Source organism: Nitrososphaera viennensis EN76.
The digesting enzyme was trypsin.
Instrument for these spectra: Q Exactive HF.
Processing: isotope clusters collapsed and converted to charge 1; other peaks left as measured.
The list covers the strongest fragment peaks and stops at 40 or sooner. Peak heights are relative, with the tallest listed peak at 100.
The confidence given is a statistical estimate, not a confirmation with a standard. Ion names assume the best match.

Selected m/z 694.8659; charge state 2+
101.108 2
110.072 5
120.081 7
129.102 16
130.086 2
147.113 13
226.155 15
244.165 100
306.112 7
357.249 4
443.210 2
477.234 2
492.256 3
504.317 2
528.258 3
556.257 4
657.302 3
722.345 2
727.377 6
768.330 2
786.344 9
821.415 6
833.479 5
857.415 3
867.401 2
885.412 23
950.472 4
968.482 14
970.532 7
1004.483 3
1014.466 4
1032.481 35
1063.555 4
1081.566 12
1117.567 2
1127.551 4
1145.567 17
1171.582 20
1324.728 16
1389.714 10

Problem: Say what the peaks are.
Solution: {"147.113": "y1", "244.165": "y2", "357.249": "y3", "504.317": "y4", "833.479": "y7", "970.532": "y8", "306.112": "b3", "556.257": "b5", "657.302": "b6", "786.344": "b7", "885.412": "b8", "443.210": "b8++", "1032.481": "b9", "1145.567": "b10", "129.102": "y1-H2O", "130.086": "y1-NH3", "226.155": "y2-H2O", "492.256": "b5-CH4SO", "722.345": "b7-CH4SO", "768.330": "b7-H2O", "821.415": "b8-CH4SO", "867.401": "b8-H2O", "968.482": "b9-CH4SO", "1014.466": "b9-H2O", "1081.566": "b10-CH4SO", "1127.551": "b10-H2O", "528.258": "a5", "857.415": "a8", "1004.483": "a9", "1117.567": "a10", "477.234": "internal TEVF", "101.108": "imm. K", "110.072": "imm. H", "120.081": "imm. F"}

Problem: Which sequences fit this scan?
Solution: TGM(ox)LHTEVFIPK [99%]

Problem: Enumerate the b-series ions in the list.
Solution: b3, b5, b6, b7, b8, b9 and b10.

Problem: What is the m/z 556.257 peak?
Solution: The annotation at m/z 556.257 is b5, which stands for the first 5 residues (TGMLH), charge 1+.

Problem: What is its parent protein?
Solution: Uncharacterized protein (NVIE_028080, A0A060HKP0), residues 245 to 256.